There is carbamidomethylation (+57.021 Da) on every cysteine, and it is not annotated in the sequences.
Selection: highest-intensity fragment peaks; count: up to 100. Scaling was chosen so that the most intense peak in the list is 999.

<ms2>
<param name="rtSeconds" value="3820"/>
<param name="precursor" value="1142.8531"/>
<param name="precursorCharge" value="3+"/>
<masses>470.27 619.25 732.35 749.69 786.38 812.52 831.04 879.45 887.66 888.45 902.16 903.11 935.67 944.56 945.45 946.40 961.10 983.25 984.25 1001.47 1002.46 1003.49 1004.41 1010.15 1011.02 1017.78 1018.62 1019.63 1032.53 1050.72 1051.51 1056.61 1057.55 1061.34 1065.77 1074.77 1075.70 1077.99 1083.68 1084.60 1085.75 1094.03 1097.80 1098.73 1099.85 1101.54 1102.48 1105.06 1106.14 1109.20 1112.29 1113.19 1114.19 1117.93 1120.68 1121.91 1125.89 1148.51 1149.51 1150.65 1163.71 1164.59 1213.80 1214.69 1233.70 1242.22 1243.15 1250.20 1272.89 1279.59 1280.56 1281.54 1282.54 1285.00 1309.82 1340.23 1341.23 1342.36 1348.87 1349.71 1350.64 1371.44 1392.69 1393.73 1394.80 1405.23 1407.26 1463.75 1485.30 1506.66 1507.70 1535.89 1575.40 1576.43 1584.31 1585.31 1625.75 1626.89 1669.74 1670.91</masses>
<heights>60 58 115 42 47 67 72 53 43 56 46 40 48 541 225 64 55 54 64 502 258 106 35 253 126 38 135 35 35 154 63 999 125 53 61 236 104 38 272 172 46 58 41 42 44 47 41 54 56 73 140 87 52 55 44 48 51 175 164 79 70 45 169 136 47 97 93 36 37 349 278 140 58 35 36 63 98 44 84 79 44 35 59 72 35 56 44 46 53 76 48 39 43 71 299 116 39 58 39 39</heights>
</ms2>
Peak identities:
ion	m/z
y6	619.25
y7 +I	732.35
y9 +PD	944.56
y10 +G	1001.47
y11 +F	1148.51
y12 +M	1279.59
y13 +I	1392.69
y14 +N	1506.66
y15 +Y	1669.74
y29 3+	1056.61
b10	1101.54
b16 2+	879.45
b17 2+ +Y	961.10
b19 2+ +NI	1074.77
b21 2+ +MF	1213.80
b22 2+ +G	1242.22
y9 iso1	945.45
y10 iso1	1002.46
b10 iso1	1102.48
y12 iso1	1280.56
y14 iso1	1507.70
y15 iso1	1670.91
Candidate: LFPSGLDQKDMHGDSEYNIMFGPDICGPGTK - very likely, 90%
PTMs: only the fixed ones; Elemental formula: C149H224N38O49S3; Monoisotopic mass: 3425.5366 Da; Error: +0.2 ppm; Matched intensity: 43%; Bonds covered: 11 of 30; Protein: Calreticulin (Calr, P14211); Position in protein: 112-142; Neutral mass: 3425.537 Da; Order not shown by the fragments: L1-F2, P3-D10, M11-E16, P23-D24, C26-K31

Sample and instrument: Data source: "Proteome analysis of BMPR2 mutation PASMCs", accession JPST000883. Species sampled: Mus musculus. Conditions of this sample: material: pulmonary artery smooth muscle cells; treatment: hypoxia. Protease: trypsin. Instrument: Orbitrap Fusion ETD. Fragment tolerance: 0.5 m/z.